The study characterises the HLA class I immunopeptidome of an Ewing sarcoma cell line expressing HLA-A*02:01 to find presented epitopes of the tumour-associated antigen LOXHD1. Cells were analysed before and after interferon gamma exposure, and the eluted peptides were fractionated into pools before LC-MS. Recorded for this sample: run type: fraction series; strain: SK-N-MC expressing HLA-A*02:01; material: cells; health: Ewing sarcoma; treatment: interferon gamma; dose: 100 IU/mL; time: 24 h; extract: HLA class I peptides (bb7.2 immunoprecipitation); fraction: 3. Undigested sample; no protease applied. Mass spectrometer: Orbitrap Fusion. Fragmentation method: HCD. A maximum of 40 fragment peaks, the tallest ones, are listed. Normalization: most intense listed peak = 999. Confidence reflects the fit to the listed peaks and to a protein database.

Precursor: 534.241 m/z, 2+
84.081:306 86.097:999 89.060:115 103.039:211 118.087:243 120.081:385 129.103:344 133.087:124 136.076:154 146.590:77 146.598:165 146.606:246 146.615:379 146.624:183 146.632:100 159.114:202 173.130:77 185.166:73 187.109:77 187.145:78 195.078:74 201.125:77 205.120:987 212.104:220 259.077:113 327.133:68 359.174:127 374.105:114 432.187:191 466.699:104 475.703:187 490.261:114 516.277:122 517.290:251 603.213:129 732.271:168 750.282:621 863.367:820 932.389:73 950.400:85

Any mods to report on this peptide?
Yes; oxidation on M2.

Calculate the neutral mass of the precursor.
1066.467 Da, the result of (m/z minus 1.00728) times 2.

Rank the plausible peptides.
EM[Oxidation]DPNFISV
Probability correct: 99%

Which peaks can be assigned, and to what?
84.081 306 n/a
86.097 999 immonium L/I
89.060 115 n/a
103.039 211 n/a
118.087 243 y1
120.081 385 immonium F
129.103 344 n/a
133.087 124 n/a
136.076 154 n/a
146.590 77 n/a
146.598 165 n/a
146.606 246 n/a
146.615 379 n/a
146.624 183 n/a
146.632 100 n/a
159.114 202 n/a
173.130 77 int(IS-28)
185.166 73 n/a
187.109 77 y2-18
187.145 78 n/a
195.078 74 n/a
201.125 77 int(IS)
205.120 987 y2
212.104 220 int(PN)
259.077 113 b2-18
327.133 68 int(DPN)
359.174 127 int(PNF)
374.105 114 b3-18
432.187 191 n/a
466.699 104 n/a
475.703 187 n/a
490.261 114 n/a
516.277 122 n/a
517.290 251 n/a
603.213 129 b5
732.271 168 b6-18
750.282 621 b6
863.367 820 b7
932.389 73 b8-18
950.400 85 b8

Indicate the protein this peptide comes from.
Rab3 GTPase-activating protein non-catalytic subunit (RAB3GAP2, Q9H2M9), residues 1204 to 1212.

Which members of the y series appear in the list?
y1 and y2.

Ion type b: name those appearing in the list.
b5, b6, b7 and b8.

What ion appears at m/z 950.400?
The peak at m/z 950.400 comes from b8, that is, the first 8 residues (EMDPNFIS), charge 1+.